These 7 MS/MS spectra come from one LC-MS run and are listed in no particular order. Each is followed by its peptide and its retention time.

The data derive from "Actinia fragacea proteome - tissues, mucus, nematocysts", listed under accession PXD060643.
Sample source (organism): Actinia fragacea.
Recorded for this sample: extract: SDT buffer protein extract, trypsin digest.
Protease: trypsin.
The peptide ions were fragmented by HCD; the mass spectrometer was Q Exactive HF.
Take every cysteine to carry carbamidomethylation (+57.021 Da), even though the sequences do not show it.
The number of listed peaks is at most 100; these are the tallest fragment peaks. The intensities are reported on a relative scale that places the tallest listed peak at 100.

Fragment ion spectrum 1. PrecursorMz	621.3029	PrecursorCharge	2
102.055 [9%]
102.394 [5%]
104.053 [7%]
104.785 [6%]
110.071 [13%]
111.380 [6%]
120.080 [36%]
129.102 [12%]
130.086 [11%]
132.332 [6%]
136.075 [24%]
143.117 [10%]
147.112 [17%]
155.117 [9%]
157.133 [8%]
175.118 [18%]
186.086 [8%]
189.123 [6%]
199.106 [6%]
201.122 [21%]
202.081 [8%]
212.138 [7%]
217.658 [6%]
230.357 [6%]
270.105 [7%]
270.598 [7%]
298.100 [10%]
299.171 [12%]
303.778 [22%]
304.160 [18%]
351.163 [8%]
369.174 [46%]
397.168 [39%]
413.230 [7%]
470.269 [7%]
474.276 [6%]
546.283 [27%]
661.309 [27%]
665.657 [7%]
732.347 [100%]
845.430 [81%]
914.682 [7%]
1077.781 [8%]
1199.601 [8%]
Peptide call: [-17.0265]-QDAVIADLEER, 0.99
Peak identities: y6 (732.347); y7 (845.430); a4 (369.174); b4 (397.168); y5 (661.309); y4 (546.283); y1 (175.118); y2 (304.160); b3 (298.100); Imm-E (102.055); a3 (270.105)
Eluted at 63.0 min

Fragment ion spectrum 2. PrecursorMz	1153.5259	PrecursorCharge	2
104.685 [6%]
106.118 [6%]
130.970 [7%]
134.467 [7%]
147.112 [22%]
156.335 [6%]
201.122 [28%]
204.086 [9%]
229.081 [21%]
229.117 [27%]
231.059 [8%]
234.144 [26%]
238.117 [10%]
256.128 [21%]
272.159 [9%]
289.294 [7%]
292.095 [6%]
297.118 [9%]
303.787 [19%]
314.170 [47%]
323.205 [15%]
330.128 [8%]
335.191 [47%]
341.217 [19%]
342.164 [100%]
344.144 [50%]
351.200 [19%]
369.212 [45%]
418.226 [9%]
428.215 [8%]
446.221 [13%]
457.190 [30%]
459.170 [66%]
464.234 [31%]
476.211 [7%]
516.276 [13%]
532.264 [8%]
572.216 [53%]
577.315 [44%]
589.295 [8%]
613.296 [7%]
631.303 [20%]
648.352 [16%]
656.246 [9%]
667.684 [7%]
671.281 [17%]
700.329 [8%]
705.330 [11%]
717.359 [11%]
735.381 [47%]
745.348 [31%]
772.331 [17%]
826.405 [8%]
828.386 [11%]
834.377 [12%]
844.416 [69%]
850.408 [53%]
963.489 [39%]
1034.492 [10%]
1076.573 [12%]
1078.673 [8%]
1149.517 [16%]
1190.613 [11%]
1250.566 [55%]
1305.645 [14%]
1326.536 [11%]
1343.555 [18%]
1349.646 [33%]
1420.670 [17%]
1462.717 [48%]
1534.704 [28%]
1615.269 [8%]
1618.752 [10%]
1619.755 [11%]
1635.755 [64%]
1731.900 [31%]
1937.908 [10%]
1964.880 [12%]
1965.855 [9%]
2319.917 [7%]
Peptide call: [+42.0106]-ADIDDVTNDDNLLDSALETSK, 0.99
Peak identities: b3 (342.164); DIDD internal (459.170); y15 (1635.755); b5 (572.216); y8 (850.408); DID internal (344.144); y3 (335.191); a3 (314.170); y7 (735.381); y5 (577.315); y9 (963.489); y4 (464.234); b4 (457.190); VT internal (201.122); y14 (1534.704); DI internal (229.117); y2 (234.144); y1 (147.112); b2 (229.081); NLL internal (341.217); b12 (1343.555); b6 (671.281); b7 (772.331); y13 (1420.670); y6 (648.352); y12 (1305.645); y4-18 (446.221); y10 (1076.573); y18 (1964.880); y15-17 iso1 (1619.755); y11 (1190.613); b12-17 (1326.536); y15-17 (1618.752); SAL internal (272.159); DD internal (231.059); DDV internal (330.128)
Eluted at 75.6 min

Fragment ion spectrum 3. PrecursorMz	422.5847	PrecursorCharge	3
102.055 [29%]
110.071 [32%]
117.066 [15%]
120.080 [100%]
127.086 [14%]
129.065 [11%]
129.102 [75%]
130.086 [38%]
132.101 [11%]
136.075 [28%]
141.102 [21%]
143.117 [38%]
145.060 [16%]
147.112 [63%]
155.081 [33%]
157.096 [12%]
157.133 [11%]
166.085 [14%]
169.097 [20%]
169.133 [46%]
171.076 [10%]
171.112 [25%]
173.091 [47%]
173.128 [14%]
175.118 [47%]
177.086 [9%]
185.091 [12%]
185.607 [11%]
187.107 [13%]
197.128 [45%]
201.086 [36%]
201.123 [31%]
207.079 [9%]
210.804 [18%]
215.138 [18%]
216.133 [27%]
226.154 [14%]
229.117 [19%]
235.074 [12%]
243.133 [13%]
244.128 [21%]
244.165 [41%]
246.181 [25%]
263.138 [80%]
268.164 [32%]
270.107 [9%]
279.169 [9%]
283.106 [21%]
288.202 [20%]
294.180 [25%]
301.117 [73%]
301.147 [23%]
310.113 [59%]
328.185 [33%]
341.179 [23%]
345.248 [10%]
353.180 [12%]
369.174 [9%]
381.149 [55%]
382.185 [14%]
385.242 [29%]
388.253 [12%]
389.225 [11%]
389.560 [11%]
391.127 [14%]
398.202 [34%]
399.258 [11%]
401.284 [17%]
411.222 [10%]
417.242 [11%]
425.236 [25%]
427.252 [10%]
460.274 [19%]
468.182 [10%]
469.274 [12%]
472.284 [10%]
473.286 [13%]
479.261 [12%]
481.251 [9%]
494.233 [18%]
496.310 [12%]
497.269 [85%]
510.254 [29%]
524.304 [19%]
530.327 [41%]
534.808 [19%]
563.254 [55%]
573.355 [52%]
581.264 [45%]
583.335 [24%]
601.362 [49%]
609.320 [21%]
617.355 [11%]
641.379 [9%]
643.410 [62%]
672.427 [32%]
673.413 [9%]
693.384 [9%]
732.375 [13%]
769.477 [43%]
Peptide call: KDGPVPVIDVVK, 0.99
Peak identities: b5 (497.269); y1-18 (129.102); y1 (147.112); y5 (573.355); y7 (769.477); y1-17 (130.086); b4 (398.202); VID internal (328.185); y6 (672.427); y7^2 (385.242); a2 (216.133); PVP internal (294.180); PVID internal (425.236); y2 (246.181); b3 (301.147); b2 (244.128); PVIDV internal (524.304); y4 (460.274); y3^2 (173.128); b5-18 (479.261); a5 (469.274); y3 (345.248); VIDV internal (427.252); DGPV internal (369.174); b7 (693.384); DGP internal (270.107)
Eluted at 37.1 min

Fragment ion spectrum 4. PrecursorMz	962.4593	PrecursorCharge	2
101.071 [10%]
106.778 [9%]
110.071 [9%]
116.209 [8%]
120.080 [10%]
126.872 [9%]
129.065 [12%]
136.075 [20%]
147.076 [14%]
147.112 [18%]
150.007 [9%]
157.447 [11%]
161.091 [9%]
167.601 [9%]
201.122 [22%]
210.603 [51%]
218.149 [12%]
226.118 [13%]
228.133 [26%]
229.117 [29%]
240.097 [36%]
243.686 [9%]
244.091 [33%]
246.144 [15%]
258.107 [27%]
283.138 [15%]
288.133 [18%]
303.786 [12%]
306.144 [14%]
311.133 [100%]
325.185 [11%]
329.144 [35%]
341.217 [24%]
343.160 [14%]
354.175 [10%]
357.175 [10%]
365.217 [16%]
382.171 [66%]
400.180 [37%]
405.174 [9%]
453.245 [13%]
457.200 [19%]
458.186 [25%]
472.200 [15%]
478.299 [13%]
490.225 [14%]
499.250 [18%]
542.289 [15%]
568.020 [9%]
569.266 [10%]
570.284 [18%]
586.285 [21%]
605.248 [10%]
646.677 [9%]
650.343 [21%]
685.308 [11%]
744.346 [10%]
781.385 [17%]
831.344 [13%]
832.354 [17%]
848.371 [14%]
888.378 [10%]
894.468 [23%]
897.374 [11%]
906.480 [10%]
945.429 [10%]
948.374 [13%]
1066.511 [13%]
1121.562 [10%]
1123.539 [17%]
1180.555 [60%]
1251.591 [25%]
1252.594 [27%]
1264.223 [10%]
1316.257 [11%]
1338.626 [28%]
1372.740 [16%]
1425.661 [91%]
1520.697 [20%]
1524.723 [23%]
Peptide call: EQAAVSSAGGGDLMGDLFAK, 0.99
Peak identities: b3-18 (311.133); y15 (1425.661); b4-18 (382.171); y12 (1180.555); b4 (400.180); b2-18 (240.097); b3 (329.144); DL internal (229.117); y14 (1338.626); y13 iso1 (1252.594); b2 (258.107); y13 (1251.591); y8 (894.468); y16 (1524.723); y2-17 (201.122); b6 (586.285); y6 (650.343); y1 (147.112); b5 (499.250); y11 (1123.539); y7 (781.385); y3 (365.217); GGDL internal (343.160); y4 (478.299); y10 (1066.511); AG internal (129.065); y2 (218.149); Imm-F (120.080); Imm-Q (101.071); b8 (744.346)
Eluted at 62.8 min

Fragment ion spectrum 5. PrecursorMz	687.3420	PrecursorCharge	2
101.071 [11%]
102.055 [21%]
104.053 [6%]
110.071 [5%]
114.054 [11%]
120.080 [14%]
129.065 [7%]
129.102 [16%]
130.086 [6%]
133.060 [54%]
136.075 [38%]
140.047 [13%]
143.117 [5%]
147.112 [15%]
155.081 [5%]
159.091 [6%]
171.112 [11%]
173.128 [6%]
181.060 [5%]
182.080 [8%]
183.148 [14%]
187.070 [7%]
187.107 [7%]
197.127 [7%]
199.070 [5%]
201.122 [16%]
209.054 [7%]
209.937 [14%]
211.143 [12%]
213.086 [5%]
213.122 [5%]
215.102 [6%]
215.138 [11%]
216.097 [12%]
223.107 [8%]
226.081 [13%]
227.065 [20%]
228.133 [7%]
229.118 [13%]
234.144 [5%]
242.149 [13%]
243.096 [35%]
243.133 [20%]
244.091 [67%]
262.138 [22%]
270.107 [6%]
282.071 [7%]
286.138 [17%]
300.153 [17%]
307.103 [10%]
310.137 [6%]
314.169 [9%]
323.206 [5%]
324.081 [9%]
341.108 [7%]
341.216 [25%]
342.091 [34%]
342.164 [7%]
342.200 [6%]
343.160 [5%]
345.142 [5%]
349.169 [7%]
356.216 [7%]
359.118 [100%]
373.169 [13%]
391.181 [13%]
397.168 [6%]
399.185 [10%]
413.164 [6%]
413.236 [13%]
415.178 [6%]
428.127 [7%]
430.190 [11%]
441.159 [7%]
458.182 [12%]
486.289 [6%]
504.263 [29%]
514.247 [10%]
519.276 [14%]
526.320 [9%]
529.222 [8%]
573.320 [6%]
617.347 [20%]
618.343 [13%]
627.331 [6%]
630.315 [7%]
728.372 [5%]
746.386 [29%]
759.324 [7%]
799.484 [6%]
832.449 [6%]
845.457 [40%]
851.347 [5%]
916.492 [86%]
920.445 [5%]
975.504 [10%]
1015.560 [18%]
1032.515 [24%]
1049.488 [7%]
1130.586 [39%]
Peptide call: DQDVAVEILEDK, 0.99
Peak identities: b3 (359.118); y8 (916.492); b2 (244.091); y7 (845.457); y10 (1130.586); b3-17 (342.091); y6 (746.386); y4 (504.263); y2 (262.138); Imm-E (102.055); EI internal (243.133); y5 (617.347); b2-17 (227.065); y9 (1015.560); AVE internal (300.153); DVA internal (286.138); VE-28 internal (201.122); y1-18 (129.102); y1 (147.112); VE internal (229.118); y3-18 (373.169); y3 (391.181); b2-18 (226.081); AVEI internal (413.236); a2 (216.097); b4 (458.182); Imm-Q (101.071); EI-28 internal (215.138); VA internal (171.112); a4 (430.190); b5 (529.222); EIL internal (356.216); DV-28 internal (187.107); b4-17 (441.159); b3-18 (341.108); y1-17 (130.086); VEI internal (342.200); DV internal (215.102); VA-28 internal (143.117); QDV internal (343.160); y6-18 (728.372)
Eluted at 56.8 min

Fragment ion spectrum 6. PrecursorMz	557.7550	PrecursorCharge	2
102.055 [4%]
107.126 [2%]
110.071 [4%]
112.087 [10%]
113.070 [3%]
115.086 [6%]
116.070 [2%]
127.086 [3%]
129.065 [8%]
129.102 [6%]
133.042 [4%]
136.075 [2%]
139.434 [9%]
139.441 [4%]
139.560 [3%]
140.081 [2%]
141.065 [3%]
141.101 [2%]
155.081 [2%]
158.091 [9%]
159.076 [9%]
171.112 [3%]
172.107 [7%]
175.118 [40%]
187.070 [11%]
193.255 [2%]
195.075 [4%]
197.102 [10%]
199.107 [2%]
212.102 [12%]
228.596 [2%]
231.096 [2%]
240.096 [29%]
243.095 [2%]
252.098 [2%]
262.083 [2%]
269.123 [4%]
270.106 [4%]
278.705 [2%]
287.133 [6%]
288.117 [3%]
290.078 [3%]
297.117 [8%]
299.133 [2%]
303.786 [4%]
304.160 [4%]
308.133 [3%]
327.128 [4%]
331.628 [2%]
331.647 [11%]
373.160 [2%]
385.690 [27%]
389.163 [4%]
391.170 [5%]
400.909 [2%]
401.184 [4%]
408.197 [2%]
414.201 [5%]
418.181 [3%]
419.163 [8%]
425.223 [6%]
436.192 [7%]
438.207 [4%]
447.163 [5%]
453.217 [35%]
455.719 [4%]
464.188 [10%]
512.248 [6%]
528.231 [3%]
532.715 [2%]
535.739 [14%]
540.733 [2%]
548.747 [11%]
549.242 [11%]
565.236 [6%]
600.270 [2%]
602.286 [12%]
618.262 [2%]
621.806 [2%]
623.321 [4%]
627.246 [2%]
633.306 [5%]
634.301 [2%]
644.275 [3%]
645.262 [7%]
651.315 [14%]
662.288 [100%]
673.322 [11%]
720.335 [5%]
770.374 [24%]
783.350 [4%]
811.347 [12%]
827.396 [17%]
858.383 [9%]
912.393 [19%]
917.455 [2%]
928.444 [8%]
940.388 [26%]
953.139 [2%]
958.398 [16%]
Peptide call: [-17.0265]-QQGRPTCER, 0.99
Peak identities: y5 (662.288); y1 (175.118); b4 (453.217); b2 (240.096); b8 (940.388); a8 (912.393); b6 (651.315); a2 (212.102); b7 (811.347); precursor-17^2 (549.242); precursor-18^2 (548.747); y5^2 (331.647); y3 (464.188); Imm-R-17 (112.087); y7-17 (858.383); y1-17 (158.091); b3 (297.117); y5-17 (645.262); b4-17 (436.192); a4 (425.223); y2-17 (287.133); y4 (565.236); y3-17 (447.163); b6-18 (633.306); Imm-E (102.055); a7 (783.350); y2 (304.160); Imm-C(cam) (133.042); y6-17^2 (401.184); y7^2 (438.207); a3 (269.123); a6 (623.321); CE internal (290.078); y5-18 (644.275); PT-28 internal (171.112); PT internal (199.107); TC internal (262.083)
Eluted at 8.3 min

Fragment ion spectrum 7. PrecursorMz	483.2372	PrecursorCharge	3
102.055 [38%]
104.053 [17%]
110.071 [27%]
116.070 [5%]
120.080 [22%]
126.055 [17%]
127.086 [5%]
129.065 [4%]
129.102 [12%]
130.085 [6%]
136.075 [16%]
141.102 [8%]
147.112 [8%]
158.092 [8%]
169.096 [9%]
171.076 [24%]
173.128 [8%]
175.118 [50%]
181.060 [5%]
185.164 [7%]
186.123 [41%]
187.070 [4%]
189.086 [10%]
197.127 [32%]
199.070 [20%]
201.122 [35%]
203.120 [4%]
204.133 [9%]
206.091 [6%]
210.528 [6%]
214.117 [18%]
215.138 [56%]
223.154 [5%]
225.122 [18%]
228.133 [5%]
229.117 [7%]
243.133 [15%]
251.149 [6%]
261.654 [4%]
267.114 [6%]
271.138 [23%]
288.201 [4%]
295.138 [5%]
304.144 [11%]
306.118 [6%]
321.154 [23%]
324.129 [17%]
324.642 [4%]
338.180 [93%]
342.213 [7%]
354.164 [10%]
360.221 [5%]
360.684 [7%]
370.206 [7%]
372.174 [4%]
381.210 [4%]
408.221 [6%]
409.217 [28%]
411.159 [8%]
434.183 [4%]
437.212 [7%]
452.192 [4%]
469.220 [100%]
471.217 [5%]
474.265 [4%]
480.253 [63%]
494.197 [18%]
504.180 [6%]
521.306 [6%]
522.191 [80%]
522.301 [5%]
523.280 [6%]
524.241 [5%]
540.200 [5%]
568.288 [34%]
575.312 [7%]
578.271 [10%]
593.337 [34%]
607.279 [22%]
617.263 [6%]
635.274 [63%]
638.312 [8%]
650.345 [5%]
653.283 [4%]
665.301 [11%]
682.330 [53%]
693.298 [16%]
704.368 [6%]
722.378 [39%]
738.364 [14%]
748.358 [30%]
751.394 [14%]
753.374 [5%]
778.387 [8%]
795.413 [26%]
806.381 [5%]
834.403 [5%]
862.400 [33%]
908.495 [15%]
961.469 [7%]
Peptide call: ESGEHIINVMYR, 0.99
Peak identities: y3 (469.220); y2 (338.180); b5-18 (522.191); b6-18 (635.274); y5 (682.330); y1 (175.118); NV-28 internal (186.123); a1 (102.055); y4 (568.288); b8-18 (862.400); b7-18 (748.358); Imm-H (110.071); y6 (795.413); y2-17 (321.154); b2-18 (199.070); NV internal (214.117); Imm-M (104.053); GEH internal (324.129); Imm-Y (136.075); y7 (908.495); y5-17 (665.301); a2 (189.086); y6-17 (778.387); y1-17 (158.092); SGEH internal (411.159); GEHI internal (437.212); b9-18 (961.469); HI internal (251.149); GEH-18 internal (306.118); y8^2 (523.280); HI-28 internal (223.154); b5 (540.200); IN internal (228.133); b6 (653.283); y3-17 (452.192); GE internal (187.070)
Eluted at 35.3 min